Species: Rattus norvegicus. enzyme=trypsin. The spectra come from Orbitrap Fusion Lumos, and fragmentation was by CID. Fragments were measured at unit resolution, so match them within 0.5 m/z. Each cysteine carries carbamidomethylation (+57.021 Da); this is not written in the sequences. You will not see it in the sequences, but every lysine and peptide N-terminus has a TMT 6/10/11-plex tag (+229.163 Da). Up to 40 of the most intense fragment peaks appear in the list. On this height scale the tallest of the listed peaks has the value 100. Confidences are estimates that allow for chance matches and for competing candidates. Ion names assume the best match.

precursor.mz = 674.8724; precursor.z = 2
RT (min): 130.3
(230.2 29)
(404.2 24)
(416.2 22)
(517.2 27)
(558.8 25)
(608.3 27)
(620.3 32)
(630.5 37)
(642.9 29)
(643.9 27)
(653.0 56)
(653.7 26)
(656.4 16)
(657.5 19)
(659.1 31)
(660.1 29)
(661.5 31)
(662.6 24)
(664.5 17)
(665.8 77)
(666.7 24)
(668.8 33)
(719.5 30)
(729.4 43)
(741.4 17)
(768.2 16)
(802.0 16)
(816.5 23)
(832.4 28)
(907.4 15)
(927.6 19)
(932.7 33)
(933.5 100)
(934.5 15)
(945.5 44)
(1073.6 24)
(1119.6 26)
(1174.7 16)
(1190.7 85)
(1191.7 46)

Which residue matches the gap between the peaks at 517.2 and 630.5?
A difference of 113.3 is observed; it matches leucine or isoleucine (L/I), residue mass 113.1.

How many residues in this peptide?
A total of 9 residues.

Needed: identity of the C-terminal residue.
R, that is, arginine.

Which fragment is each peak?
- y3+ +QTR, 404.2
- y5+ +SE, 620.3
- y6+ +V, 719.5
- y7+ +L, 832.4
- y8+ +T, 933.5
- b1+ +W, 416.2
- b2+ +T, 517.2
- b3+ +L, 630.5
- b4+ +V, 729.4
- b5+ +S, 816.5
- b6+ +E, 945.5
- b7+ +Q, 1073.6
- b8+ +T, 1174.7
- b6-H2O+, 927.6
- prec-H2O++, 665.8
- y8+ 13C, 934.5

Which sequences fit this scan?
{"WTLVSEQTR": "very high"}

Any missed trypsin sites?
Missed sites: 0.